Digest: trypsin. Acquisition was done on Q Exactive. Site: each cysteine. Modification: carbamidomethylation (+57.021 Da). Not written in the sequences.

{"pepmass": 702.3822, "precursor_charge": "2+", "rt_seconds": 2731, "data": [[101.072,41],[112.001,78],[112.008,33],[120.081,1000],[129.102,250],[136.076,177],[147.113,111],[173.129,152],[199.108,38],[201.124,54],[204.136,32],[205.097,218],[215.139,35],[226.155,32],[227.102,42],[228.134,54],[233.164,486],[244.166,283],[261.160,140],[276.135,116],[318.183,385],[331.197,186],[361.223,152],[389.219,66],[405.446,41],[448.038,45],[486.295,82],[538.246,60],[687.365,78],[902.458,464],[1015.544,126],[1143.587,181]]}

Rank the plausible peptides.
* LFGAISQENLSPK: very high, 99%

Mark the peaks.
* 120.081 = imm(F)
* 233.164 = a2+
* 902.458 = y8+
* 318.183 = b3+
* 244.166 = y2+
* 129.102 = y1-H2O+
* 205.097 = int. FG
* 331.197 = y3+
* 173.129 = int. IS-CO
* 361.223 = a4+
* 261.160 = b2+
* 1015.544 = y9+
* 276.135 = int. FGA
* 147.113 = y1+
* 687.365 = y6+
* 389.219 = b4+
* 228.134 = int. NL
* 201.124 = int. IS
* 101.072 = imm(Q)
* 226.155 = y2-H2O+

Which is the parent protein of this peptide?
Amino acid permease (TPE_2675, S5ZR41, Treponema pedis), residues 317 to 329.

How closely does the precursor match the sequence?
The calculated m/z equals 702.3801; accordingly, the error equals +3.0 ppm.